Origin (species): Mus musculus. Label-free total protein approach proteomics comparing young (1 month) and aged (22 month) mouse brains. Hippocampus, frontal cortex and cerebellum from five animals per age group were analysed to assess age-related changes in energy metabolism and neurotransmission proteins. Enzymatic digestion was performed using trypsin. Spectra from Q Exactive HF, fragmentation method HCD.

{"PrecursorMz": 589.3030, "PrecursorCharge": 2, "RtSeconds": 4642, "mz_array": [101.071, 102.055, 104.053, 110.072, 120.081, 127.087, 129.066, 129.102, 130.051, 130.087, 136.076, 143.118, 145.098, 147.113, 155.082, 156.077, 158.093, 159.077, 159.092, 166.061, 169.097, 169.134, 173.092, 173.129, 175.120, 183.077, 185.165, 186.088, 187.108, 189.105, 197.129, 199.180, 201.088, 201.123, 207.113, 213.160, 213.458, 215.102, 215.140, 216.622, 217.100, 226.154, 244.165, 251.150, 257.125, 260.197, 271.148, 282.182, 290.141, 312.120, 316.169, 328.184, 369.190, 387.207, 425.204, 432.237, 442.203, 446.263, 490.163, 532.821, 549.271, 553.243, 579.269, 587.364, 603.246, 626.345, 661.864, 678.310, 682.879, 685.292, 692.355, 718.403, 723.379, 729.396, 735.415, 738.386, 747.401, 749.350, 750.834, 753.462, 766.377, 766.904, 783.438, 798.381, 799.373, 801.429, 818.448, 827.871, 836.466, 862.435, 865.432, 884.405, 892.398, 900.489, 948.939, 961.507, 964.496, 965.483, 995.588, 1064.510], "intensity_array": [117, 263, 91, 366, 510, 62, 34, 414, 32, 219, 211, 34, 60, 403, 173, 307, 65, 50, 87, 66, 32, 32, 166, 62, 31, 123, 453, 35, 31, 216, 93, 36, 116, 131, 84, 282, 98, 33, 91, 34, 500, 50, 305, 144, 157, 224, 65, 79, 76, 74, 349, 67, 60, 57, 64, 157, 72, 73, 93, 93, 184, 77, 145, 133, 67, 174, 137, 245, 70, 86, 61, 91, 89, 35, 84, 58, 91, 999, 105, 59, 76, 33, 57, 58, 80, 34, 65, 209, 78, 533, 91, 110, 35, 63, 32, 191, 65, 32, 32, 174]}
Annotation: {"immonium E": 102.055, "y1-H2O": 129.102, "y1-NH3": 130.087, "y1": 147.113, "a2": 189.105, "b2": 217.100, "y2": 260.197, "b3": 316.169, "int(CVIA)": 387.207, "y4": 446.263, "y5": 549.271, "y6": 678.310, "y7": 749.350, "y8": 862.435, "y9": 961.507, "y10": 1064.510}
Suggested sequence: LCVIAECGELK, probability 0.99
Modified residues: none
Molecular formula: C50H88N12O16S2
Error: +2.7 ppm
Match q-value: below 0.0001
Protein: Peptidyl-prolyl cis-trans isomerase D (Ppid, Q9CR16)
Location: 175-185
Taxon: Mus musculus